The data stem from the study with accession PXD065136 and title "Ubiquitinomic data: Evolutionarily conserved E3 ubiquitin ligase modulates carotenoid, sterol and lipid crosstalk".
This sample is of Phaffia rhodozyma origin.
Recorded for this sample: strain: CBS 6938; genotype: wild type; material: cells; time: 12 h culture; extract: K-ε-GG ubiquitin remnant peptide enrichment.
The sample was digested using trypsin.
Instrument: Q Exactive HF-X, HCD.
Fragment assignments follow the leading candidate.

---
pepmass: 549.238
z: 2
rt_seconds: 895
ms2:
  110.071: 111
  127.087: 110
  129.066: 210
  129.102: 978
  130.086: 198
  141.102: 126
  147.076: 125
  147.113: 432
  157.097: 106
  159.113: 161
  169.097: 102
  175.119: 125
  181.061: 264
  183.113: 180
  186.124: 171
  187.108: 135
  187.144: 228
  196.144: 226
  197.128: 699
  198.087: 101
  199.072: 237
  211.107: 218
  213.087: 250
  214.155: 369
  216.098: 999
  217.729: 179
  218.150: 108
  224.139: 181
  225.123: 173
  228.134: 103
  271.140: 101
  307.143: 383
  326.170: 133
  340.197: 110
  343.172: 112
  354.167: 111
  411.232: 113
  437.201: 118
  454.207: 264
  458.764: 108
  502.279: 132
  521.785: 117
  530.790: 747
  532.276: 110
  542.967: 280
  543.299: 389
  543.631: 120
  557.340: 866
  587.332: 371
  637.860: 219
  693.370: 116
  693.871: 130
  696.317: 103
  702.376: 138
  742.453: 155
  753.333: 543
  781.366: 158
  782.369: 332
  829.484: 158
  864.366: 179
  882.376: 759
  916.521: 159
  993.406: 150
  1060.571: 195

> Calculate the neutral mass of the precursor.
Neutral mass: 1096.461 Da; formula: (m/z − 1.00728) × 2.

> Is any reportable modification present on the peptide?
Yes. Reportable: carbamidomethylation on C8.

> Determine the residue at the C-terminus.
The residue is lysine (K).

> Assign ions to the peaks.
y1	147.113
y2	307.143
y3	454.207
y5	696.317
y6	753.333
y7	882.376
b2	216.098
y1-H2O	129.102
y1-NH3	130.086
y7-H2O	864.366
y8-NH3	993.406
b2-H2O	198.087
b2-NH3	199.072

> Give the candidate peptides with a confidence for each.
SQEGNQFC[Carbamidomethyl]K - very strong, 99%

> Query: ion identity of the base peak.
That's b2 at m/z 216.098, in other words the first 2 residues (SQ), charge 1+.